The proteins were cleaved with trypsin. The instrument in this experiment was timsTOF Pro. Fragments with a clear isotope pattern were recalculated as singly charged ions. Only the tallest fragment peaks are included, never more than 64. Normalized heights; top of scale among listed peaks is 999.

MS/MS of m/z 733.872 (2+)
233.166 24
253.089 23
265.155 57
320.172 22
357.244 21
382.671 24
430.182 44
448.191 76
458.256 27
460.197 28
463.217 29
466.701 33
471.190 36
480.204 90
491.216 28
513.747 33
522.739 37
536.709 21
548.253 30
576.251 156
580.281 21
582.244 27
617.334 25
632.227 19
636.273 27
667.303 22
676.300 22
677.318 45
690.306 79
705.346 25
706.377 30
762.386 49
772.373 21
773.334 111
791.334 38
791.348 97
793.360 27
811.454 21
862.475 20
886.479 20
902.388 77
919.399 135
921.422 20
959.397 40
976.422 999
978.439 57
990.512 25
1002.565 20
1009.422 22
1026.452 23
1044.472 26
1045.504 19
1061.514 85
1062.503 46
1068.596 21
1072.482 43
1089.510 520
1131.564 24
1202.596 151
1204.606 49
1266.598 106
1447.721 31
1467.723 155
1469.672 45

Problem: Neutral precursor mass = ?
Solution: A neutral mass of 1465.729 Da follows from (m/z − 1.00728) × 2.

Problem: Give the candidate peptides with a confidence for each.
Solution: HYFQNTQGLIFV
Conf.: very strong

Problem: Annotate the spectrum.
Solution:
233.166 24 none
253.089 23 none
265.155 57 y2
320.172 22 none
357.244 21 none
382.671 24 none
430.182 44 b3-18
448.191 76 b3
458.256 27 none
460.197 28 none
463.217 29 none
466.701 33 none
471.190 36 none
480.204 90 b8-17^2
491.216 28 none
513.747 33 none
522.739 37 none
536.709 21 none
548.253 30 none
576.251 156 b4
580.281 21 none
582.244 27 none
617.334 25 none
632.227 19 none
636.273 27 none
667.303 22 none
676.300 22 none
677.318 45 none
690.306 79 b5
705.346 25 none
706.377 30 none
762.386 49 none
772.373 21 none
773.334 111 b6-18
791.334 38 none
791.348 97 b6
793.360 27 none
811.454 21 none
862.475 20 none
886.479 20 none
902.388 77 b7-17
919.399 135 b7
921.422 20 none
959.397 40 b8-17
976.422 999 b8
978.439 57 none
990.512 25 none
1002.565 20 none
1009.422 22 none
1026.452 23 none
1044.472 26 none
1045.504 19 none
1061.514 85 a9
1062.503 46 none
1068.596 21 none
1072.482 43 b9-17
1089.510 520 b9
1131.564 24 none
1202.596 151 b10
1204.606 49 none
1266.598 106 none
1447.721 31 none
1467.723 155 none
1469.672 45 none

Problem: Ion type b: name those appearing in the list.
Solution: b3, b4, b5, b6, b7, b8, b9 and b10.

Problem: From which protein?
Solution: ADP-ribosylation factor 1 (Arf1, P84078), residues 80 to 91 (shared; other genes: 4).

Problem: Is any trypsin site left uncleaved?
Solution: There are none.

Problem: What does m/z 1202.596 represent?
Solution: The m/z 1202.596 peak is b10, meaning the first 10 residues (HYFQNTQGLI), charge 1+.